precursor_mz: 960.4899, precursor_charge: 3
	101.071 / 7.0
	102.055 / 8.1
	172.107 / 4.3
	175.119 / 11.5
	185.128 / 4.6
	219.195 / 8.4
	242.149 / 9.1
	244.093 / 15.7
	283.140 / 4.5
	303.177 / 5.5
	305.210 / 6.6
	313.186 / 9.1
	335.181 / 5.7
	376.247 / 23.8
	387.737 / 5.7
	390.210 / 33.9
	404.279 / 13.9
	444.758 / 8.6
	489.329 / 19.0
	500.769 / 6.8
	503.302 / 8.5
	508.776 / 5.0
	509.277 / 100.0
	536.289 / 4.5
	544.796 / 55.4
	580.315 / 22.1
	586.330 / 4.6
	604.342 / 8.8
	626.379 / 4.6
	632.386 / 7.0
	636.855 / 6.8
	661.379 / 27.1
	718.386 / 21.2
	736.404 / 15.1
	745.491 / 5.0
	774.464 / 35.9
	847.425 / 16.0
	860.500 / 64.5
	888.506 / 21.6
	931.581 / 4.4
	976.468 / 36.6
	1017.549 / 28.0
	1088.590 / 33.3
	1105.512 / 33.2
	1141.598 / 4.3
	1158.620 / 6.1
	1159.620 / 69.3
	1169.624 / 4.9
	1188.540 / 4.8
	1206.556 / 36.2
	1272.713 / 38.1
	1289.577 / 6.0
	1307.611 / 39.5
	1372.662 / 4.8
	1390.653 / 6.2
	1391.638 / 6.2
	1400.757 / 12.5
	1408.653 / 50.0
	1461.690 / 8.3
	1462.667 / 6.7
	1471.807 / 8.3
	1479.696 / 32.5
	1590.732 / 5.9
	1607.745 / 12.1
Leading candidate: (+304.21)-AIGDINEAALQATTTEEENTLSQR
P(correct): 99%
Molecular formula: C112[13C]7H199N34[15N]O47
Bond coverage: 21 of 23
Protein match: Syntaxin N-terminal domain-containing protein (PTTT1_LOCUS37625, A0A8J9X9S0)
Location: 62-85
Organism: Phaeodactylum tricornutum
Neutral mass: 2878.448 Da
Residues whose order the peaks leave open: G3-D4, T20-L21
Assigned peaks: 101.071 = Q immonium, 102.055 = E immonium, 175.119 = y1, 185.128 = int AL, 242.149 = int LQ, 244.093 = int NE, 303.177 = y2, 305.210 = cleaved tag, 313.186 = int ALQ, 376.247 = b1, 390.210 = y3, 489.329 = b2, 586.330 = y5-18, 604.342 = y5, 661.379 = b4, 718.386 = y6, 774.464 = b5, 847.425 = y7, 888.506 = b6, 976.468 = y8, 1017.549 = b7, 1088.590 = b8, 1105.512 = y9, 1141.598 = b9-18, 1159.620 = b9, 1188.540 = y10-18, 1206.556 = y10, 1272.713 = b10, 1289.577 = y11-18, 1307.611 = y11, 1390.653 = y12-18, 1391.638 = y12-17, 1400.757 = b11, 1408.653 = y12, 1461.690 = y13-18, 1462.667 = y13-17, 1471.807 = b12, 1479.696 = y13, 1590.732 = y14-17, 1607.745 = y14

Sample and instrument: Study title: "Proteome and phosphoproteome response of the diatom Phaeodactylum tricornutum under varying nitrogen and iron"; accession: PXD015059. Organism of origin: Phaeodactylum tricornutum. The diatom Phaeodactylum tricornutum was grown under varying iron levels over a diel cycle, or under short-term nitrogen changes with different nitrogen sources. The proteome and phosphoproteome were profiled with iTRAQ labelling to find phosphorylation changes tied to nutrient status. Sample details: material: cells. Enzyme used for proteolysis: trypsin. The instrument in this experiment was LTQ Orbitrap Velos.